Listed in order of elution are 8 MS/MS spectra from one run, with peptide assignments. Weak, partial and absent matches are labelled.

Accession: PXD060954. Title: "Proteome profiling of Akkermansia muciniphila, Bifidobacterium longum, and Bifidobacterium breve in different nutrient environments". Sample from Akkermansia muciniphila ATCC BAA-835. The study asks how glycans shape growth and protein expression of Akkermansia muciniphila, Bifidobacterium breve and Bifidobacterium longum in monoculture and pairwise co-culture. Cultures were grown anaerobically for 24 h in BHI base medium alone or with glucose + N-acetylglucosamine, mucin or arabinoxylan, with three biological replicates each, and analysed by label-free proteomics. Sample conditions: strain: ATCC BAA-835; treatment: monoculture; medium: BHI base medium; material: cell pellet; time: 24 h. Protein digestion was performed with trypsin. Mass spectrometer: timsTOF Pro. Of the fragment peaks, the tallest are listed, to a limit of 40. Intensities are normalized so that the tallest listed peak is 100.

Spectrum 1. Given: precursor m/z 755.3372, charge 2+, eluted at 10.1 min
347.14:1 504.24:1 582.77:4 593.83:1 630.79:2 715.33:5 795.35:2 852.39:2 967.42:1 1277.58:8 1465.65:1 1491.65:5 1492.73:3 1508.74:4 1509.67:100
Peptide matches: {"TMNPVDHPNGGGEGK": 0.90}
Bonds covered: 6 of 14
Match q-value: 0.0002
Precursor neutral mass: 1508.660 Da
Matched peaks: 1509.67 -> prec | 1277.58 -> y13 | 715.33 -> y8 | 795.35 -> b7 | 630.79 -> y13-NH3 2+ | 852.39 -> y9 | 504.24 -> y6 | 967.42 -> y10 | 347.14 -> b3

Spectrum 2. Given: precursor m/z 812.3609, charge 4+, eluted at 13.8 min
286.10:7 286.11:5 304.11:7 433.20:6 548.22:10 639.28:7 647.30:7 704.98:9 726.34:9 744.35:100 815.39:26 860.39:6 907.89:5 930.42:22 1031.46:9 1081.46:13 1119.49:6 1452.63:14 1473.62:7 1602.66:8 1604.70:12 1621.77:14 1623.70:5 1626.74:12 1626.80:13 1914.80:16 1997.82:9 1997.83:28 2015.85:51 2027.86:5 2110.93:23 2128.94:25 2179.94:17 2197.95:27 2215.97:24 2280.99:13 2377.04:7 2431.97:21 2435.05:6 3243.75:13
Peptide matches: {"TTYEGGLHC[Carbamidomethyl]SMVHEPSGATLSTDAPVDNN[Deamidated]GK": 0.75, "TTYEGGLHC[Carbamidomethyl]SMVHEPSGATLSTDAPVDN[Deamidated]NGK": 0.15}
Localization is not certain.
Precursor neutral mass: 3245.414 Da
Matched peaks for the first candidate: 744.35 -> y7 | 2015.85 -> b19 | 1997.83 -> b19-H2O | 2197.95 -> b21-H2O | 815.39 -> y8 | 2128.94 -> b20 | 2215.97 -> b21 | 2110.93 -> b20-H2O | 930.42 -> y9 | 1914.80 -> b18 | 1626.74 -> y17-H2O | 548.22 -> y5 | 726.34 -> y7-H2O | 1031.46 -> y10 | 1602.66 -> b14 | 304.11 -> STD internal | 1473.62 -> b13 | 647.30 -> y6 | 286.10 -> STD-H2O internal | 433.20 -> y4

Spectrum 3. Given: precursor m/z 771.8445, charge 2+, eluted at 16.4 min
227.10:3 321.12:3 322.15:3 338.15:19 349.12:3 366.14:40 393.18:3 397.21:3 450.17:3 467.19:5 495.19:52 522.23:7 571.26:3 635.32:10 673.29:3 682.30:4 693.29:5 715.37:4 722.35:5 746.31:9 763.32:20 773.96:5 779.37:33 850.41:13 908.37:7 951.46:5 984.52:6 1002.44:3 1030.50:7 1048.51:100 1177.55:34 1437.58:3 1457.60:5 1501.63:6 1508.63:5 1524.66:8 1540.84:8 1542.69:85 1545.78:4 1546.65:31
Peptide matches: {"W[Dioxidation]FEPTAGSLEAM[Oxidation]R": 0.90}
Bonds covered: 9 of 12
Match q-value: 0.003
Precursor neutral mass: 1541.674 Da
Matched peaks: 1048.51 -> y10 | 1542.69 -> prec | 495.19 -> b3 | 366.14 -> b2 | 1177.55 -> y11 | 779.37 -> y7 | 338.15 -> a2 | 850.41 -> y8 | 635.32 -> y5 | 746.31 -> b6-H2O | 1030.50 -> y10-H2O | 522.23 -> y4 | 467.19 -> a3 | 693.29 -> b5 | 722.35 -> y6 | 951.46 -> y9 | 715.37 -> y7-CH4SO | 322.15 -> y2 | 227.10 -> EP internal

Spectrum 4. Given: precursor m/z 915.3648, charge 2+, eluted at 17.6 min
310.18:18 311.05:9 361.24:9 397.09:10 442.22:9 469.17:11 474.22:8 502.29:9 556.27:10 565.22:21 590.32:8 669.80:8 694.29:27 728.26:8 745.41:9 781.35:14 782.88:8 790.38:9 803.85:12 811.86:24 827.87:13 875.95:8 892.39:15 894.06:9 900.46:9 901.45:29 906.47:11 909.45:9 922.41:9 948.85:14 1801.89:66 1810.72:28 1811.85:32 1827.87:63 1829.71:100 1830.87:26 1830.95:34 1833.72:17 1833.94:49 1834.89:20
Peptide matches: {"C[Carbamidomethyl]M[Oxidation]SGLYDSTGDWMYK": 0.35}
Precursor neutral mass: 1828.715 Da
Matched peaks: 1829.71 -> prec | 565.22 -> b5 | 310.18 -> y2

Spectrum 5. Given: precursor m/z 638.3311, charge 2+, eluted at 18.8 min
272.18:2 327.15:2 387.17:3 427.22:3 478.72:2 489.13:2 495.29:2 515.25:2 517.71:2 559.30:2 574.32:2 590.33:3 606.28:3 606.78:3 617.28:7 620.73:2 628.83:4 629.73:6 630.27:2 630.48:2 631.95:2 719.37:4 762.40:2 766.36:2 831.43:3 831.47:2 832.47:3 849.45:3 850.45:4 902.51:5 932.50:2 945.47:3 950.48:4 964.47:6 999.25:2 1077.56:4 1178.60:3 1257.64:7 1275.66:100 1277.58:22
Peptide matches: {"PTIDSMTLEIR": 0.90}
Bonds covered: 5 of 10
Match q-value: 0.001
Precursor neutral mass: 1274.648 Da
Matched peaks: 1275.66 -> prec | 964.47 -> y8 | 1077.56 -> y9 | 849.45 -> y7 | 427.22 -> b4 | 831.43 -> y7-H2O | 1178.60 -> y10 | 762.40 -> y6

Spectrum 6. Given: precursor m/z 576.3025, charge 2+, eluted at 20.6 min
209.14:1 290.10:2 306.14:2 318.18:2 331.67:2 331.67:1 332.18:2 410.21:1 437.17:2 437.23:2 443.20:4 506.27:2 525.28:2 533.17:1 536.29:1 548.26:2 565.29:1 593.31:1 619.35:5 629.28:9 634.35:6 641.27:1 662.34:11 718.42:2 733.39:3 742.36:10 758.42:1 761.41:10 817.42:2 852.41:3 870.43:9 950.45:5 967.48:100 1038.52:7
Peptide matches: {"IAPQLWHVGM": 0.99}
Bonds covered: 7 of 9
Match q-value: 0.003
Precursor neutral mass: 1150.590 Da
Matched peaks: 967.48 -> y8 | 662.34 -> PQLWH internal | 761.41 -> PQLWHV internal | 742.36 -> y6 | 870.43 -> y7 | 629.28 -> y5 | 1038.52 -> y9 | 950.45 -> y8-NH3 | 443.20 -> y4 | 525.28 -> PQLW internal | 437.23 -> LWH internal | 306.14 -> y3 | 565.29 -> QLWH internal | 536.29 -> LWHV internal

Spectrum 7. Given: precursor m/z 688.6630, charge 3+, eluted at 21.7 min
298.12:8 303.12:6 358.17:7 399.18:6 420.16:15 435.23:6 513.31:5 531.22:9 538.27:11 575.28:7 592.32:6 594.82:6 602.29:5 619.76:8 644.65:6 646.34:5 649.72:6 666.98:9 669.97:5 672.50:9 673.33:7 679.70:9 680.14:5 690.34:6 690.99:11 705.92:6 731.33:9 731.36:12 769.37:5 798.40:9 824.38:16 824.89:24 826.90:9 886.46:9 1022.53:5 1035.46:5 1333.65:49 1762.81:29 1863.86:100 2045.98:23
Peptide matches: {"SITDWQPFQYLEQHGSK": 0.85}
Bonds covered: 5 of 16
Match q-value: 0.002
Precursor neutral mass: 2062.967 Da
Matched peaks: 1863.86 -> y15 | 1333.65 -> y11 | 1762.81 -> y14 | 731.36 -> y12 2+ | 538.27 -> y5-H2O | 531.22 -> TDWQ internal | 731.33 -> b6 | 798.40 -> y7 | 399.18 -> b4-H2O

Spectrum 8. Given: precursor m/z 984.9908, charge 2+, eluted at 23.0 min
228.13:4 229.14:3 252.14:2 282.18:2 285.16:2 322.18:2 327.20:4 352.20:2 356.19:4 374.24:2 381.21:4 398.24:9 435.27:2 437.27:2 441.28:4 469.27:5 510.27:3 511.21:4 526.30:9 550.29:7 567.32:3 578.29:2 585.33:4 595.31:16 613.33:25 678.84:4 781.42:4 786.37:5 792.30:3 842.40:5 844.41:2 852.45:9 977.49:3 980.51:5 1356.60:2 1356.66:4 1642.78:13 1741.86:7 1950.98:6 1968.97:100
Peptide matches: {"LNVAAGSPAAQFYEN[Deamidated]LFR": 0.99}
Bonds covered: 13 of 17
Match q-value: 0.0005
Precursor neutral mass: 1967.967 Da
Matched peaks: 1968.97 -> prec | 613.33 -> b7 | 595.31 -> b7-H2O | 1642.78 -> y15 | 526.30 -> b6 | 398.24 -> b4 | 852.45 -> b10 | 1741.86 -> y16 | 550.29 -> y4 | 469.27 -> b5 | 786.37 -> y14 2+ | 980.51 -> b11 | 842.40 -> y6 | 781.42 -> b9 | 441.28 -> a5 | 381.21 -> b4-NH3 | 356.19 -> NVAA internal | 327.20 -> b3 | 1356.66 -> y11 | 585.33 -> a7 | 678.84 -> y11 2+ | 228.13 -> b2 | 435.27 -> y3 | 322.18 -> y2 | 285.16 -> NVA internal